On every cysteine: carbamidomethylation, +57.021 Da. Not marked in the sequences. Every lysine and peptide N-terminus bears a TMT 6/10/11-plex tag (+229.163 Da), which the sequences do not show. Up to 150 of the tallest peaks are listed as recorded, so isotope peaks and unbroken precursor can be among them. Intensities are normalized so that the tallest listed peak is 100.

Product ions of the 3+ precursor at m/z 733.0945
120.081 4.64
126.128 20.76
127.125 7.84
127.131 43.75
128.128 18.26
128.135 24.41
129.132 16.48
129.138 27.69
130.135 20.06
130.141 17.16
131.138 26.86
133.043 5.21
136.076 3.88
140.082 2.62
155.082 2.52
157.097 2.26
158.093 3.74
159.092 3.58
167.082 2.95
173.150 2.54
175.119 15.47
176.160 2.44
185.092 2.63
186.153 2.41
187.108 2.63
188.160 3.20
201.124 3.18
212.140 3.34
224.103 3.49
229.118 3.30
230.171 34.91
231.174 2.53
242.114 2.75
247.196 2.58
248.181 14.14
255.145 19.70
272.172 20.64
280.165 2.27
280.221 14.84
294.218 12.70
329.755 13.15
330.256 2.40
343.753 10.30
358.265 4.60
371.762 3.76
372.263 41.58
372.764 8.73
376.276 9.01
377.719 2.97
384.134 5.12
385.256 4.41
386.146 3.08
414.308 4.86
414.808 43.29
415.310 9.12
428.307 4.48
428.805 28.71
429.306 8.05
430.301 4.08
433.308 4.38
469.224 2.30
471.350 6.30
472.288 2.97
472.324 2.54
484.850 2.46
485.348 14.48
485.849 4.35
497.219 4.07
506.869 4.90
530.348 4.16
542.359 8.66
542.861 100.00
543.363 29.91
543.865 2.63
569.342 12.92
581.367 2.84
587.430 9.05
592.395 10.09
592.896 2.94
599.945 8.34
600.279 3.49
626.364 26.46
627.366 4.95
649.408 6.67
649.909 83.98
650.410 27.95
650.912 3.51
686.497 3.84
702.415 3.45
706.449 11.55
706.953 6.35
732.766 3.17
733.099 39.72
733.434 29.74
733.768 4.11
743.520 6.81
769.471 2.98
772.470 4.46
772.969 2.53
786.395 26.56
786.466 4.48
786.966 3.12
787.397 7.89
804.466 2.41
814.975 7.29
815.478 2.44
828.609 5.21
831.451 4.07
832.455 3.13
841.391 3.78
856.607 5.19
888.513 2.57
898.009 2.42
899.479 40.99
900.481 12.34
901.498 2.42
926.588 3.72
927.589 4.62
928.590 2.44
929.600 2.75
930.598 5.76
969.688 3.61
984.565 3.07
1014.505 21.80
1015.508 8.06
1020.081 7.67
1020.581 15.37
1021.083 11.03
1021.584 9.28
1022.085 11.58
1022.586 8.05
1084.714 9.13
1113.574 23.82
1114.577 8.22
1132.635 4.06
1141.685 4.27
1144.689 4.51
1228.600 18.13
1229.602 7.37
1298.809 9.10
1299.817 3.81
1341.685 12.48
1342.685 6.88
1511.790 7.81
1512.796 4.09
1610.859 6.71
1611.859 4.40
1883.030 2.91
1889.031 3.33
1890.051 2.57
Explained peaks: 126.128 = tag reporter, 127.125 = tag reporter, 127.131 = tag reporter, 128.128 = tag reporter, 128.135 = tag reporter, 129.132 = tag reporter, 129.138 = tag reporter, 130.135 = tag reporter, 130.141 = tag reporter, 131.138 = tag reporter, 133.043 = immonium C(cam), 155.082 = GP internal, 157.097 = VG internal, 158.093 = y1-NH3, 167.082 = PS-H2O internal, 175.119 = y1, 185.092 = PS internal, 201.124 = SI internal, 224.103 = GPS-H2O internal, 229.118 = LD internal, 230.171 = tag ion, 231.174 = tag ion isotope, 242.114 = GPS internal, 255.145 = y2-NH3, 272.172 = y2, 294.218 = b1++, 343.753 = b2++, 372.263 = b3++, 372.764 = b3++ isotope, 385.256 = y3, 428.805 = b4++, 429.306 = b4++ isotope, 472.288 = y4, 485.348 = b5++, 485.849 = b5++ isotope, 542.861 = b6++, 543.363 = b6++ isotope, 543.865 = b6++ 2nd isotope, 569.342 = y5, 587.430 = b1, 592.395 = b7++, 592.896 = b7++ isotope, 626.364 = y6, 627.366 = y6 isotope, 649.909 = b8++, 650.410 = b8++ isotope, 650.912 = b8++ 2nd isotope, 686.497 = b2, 706.449 = b9++, 706.953 = b9++ isotope, 733.099 = parent+++, 733.434 = parent+++ isotope, 733.768 = parent+++ 2nd isotope, 743.520 = b3, 786.395 = y7, 786.466 = b10++, 786.966 = b10++ isotope, 787.397 = y7 isotope, 814.975 = b11++, 815.478 = b11++ isotope, 828.609 = a4, 856.607 = b4, 898.009 = b13-H2O++, 899.479 = y8, 900.481 = y8 isotope, 969.688 = b5, 1014.505 = y9, 1015.508 = y9 isotope, 1084.714 = b6, 1113.574 = y10, 1114.577 = y10 isotope, 1228.600 = y11, 1229.602 = y11 isotope, 1298.809 = b8, 1299.817 = b8 isotope, 1341.685 = y12, 1342.685 = y12 isotope, 1511.790 = y14, 1512.796 = y14 isotope, 1610.859 = y15, 1611.859 = y15 isotope
Top hit: KVGILDVDLCGPSIPR
Confidence: 0.99
Chemical formula: C92[13C]8H171N23[15N]2O27S
Calculated monoisotopic mass: 2196.2706 Da
Error: -4.1 ppm
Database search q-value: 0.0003
From protein: Cytosolic Fe-S cluster assembly factor NUBP2 (NUBP2, Q9Y5Y2)
Residues: 45-60

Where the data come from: Material from Homo sapiens was analysed. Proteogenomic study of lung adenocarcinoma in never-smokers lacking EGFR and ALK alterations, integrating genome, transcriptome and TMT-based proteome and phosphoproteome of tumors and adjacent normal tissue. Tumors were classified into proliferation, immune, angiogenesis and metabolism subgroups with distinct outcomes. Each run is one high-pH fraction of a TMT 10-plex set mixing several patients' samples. Conditions of this sample: material: lung tissue; clinical group: never-smoker lung adenocarcinoma without EGFR or ALK alteration; extract: tryptic peptides, high-pH reversed-phase fraction, global proteome; fraction: 18. Enzymatic digestion was performed using trypsin. Tandem mass spectra were obtained on Q Exactive by means of HCD fragmentation.